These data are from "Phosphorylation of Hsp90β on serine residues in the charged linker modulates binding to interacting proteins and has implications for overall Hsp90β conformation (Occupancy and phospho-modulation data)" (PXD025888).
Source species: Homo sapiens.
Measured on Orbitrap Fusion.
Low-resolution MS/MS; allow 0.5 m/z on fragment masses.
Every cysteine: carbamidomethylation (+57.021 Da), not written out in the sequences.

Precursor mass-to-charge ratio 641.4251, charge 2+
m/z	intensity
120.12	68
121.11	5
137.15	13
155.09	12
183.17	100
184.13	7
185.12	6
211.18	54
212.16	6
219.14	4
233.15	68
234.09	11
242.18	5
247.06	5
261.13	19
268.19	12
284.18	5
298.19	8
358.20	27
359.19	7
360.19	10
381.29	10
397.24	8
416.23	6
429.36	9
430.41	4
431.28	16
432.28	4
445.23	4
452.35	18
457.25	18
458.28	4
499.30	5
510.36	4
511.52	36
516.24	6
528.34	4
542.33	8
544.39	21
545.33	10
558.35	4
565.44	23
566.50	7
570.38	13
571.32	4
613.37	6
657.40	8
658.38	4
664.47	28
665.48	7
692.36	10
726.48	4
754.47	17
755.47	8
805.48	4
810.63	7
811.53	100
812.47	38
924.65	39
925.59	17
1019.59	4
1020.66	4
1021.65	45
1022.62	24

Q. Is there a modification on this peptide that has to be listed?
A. Yes. Mods: a heavy SILAC label on K11.

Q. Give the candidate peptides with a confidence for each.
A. LFPLFVLALLK(+8) (0.99)

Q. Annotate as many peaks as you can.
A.
imm. F: 120.12
y1-H2O: 137.15
y1: 155.09
a2: 233.15
b2: 261.13
y2: 268.19
b3: 358.20
b3 M+1: 359.19
y3: 381.29
y4: 452.35
y9++: 511.52
y5: 565.44
y5 M+1: 566.50
y6: 664.47
y6 M+1: 665.48
y7: 811.53
y7 M+1: 812.47
y8: 924.65
y8 M+1: 925.59
y9: 1021.65
y9 M+1: 1022.62